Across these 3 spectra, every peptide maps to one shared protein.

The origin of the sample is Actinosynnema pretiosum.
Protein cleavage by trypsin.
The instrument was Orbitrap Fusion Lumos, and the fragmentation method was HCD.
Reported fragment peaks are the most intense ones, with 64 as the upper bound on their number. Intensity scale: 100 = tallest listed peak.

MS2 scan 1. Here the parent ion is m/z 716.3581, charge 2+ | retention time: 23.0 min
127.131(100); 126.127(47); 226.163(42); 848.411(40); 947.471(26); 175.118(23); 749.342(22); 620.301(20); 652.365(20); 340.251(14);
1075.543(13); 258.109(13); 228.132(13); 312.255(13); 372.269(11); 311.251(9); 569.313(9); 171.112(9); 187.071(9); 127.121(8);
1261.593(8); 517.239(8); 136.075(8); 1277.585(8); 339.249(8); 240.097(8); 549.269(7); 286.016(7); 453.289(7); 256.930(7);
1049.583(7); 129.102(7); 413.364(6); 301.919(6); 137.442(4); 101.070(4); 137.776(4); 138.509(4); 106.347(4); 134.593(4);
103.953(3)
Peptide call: VAGEQVVEAGESTR
Confidence in the match: 0.99
Alternatives: none in contention
Fragment annotation: 175.118 y_1, 549.269 y_5, 620.301 y_6, 749.342 y_7, 848.411 y_8, 947.471 y_9, 1075.543 y_10, 1261.593 y_12, 171.112 b_2, 228.132 b_3, 240.097 internal AGE-H2O, 258.109 internal AGE, 101.070 immonium Q

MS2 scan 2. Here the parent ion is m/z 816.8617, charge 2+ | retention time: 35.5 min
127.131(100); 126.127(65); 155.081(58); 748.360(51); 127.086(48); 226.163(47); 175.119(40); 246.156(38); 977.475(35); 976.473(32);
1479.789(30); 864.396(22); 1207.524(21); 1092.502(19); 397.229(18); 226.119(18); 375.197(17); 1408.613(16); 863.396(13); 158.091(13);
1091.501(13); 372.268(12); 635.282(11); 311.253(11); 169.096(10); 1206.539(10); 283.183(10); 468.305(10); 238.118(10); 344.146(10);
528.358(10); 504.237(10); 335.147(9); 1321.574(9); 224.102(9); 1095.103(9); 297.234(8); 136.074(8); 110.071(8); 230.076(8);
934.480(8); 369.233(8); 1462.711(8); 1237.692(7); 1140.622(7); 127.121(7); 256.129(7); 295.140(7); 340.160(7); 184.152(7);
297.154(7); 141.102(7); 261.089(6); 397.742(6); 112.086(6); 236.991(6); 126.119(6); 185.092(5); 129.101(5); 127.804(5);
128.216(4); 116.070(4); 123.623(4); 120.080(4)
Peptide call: GPASNDDLDLMEEAR
Confidence in the match: 0.99
Alternatives: none in contention
Fragment annotation: 175.119 y_1, 246.156 y_2, 375.197 y_3, 504.237 y_4, 635.282 y_5, 748.360 y_6, 863.396 y_7, 976.473 y_8, 1091.501 y_9, 1206.539 y_10, 155.081 b_2, 226.119 b_3, 158.091 y_1-NH3, 295.140 b_4-H2O, 127.086 a_2, 238.118 internal PAS-H2O, 256.129 internal PAS, 344.146 internal DDL, 112.086 immonium R-NH3, 977.475 y_8 isotope

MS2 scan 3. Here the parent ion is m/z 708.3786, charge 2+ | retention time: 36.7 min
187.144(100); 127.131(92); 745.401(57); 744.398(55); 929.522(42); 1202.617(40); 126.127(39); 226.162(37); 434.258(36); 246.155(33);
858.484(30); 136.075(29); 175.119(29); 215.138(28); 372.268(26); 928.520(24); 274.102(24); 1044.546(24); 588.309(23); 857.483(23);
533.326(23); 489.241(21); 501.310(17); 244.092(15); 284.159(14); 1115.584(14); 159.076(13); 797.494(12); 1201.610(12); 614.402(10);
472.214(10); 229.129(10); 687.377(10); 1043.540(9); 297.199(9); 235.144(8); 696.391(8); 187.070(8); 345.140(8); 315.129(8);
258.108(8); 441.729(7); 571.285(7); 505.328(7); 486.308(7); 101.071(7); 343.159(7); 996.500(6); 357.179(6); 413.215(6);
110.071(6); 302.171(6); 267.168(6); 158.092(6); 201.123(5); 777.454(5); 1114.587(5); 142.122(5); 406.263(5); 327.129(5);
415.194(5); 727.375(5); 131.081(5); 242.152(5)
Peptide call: TLSADALGVVGGEAR
Confidence in the match: 0.99
Alternatives: none in contention
Fragment annotation: 175.119 y_1, 246.155 y_2, 489.241 y_5, 588.309 y_6, 687.377 y_7, 744.398 y_8, 857.483 y_9, 928.520 y_10, 1043.540 y_11, 1114.587 y_12, 1201.610 y_13, 215.138 b_2, 302.171 b_3, 158.092 y_1-NH3, 229.129 y_2-NH3, 415.194 y_4-NH3, 472.214 y_5-NH3, 571.285 y_6-NH3, 727.375 y_8-NH3, 284.159 b_3-H2O, 187.144 a_2, 242.152 internal ALG, 244.092 internal GGE, 258.108 internal ADA, 274.102 internal SAD, 315.129 internal GGEA, 343.159 internal VGGE, 345.140 internal SADA, 357.179 internal DALG

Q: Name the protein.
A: Amidohydrolase family protein (KCV87_20860, A0AA45L359).

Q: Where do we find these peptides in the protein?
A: TLSADALGVVGGEAR (190-204), GPASNDDLDLMEEAR (301-315), VAGEQVVEAGESTR (403-416).

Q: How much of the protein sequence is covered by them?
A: The covered part amounts to 44 of 434 residues (10%).